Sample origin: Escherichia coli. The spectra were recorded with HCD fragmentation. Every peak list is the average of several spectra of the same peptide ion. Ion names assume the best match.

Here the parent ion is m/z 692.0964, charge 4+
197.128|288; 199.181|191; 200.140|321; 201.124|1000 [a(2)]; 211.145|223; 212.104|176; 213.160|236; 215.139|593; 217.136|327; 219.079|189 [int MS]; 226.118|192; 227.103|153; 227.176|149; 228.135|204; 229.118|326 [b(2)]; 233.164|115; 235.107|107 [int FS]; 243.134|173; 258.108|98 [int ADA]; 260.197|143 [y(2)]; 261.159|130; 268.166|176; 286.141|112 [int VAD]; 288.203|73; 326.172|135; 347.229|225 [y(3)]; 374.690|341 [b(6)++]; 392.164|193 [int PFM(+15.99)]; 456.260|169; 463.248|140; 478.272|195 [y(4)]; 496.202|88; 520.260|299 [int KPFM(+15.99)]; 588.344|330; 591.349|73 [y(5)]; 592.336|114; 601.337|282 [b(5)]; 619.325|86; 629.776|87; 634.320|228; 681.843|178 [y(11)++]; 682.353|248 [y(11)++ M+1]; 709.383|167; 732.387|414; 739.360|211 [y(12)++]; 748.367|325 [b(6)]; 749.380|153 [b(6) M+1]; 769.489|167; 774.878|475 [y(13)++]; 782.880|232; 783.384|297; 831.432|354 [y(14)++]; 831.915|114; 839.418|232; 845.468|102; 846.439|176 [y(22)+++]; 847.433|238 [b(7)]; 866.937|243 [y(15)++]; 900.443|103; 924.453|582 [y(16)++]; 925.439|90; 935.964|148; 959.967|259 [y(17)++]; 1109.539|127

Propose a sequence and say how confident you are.
1) DIKPFM(+15.99)VADALADFSRDEHLMSLK - almost certain, 99%

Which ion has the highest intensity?
m/z 201.124 is identified as a(2), representing the first 2 residues (DI), charge 1+, minus CO.

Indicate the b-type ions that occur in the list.
b2, b5, b6 and b7.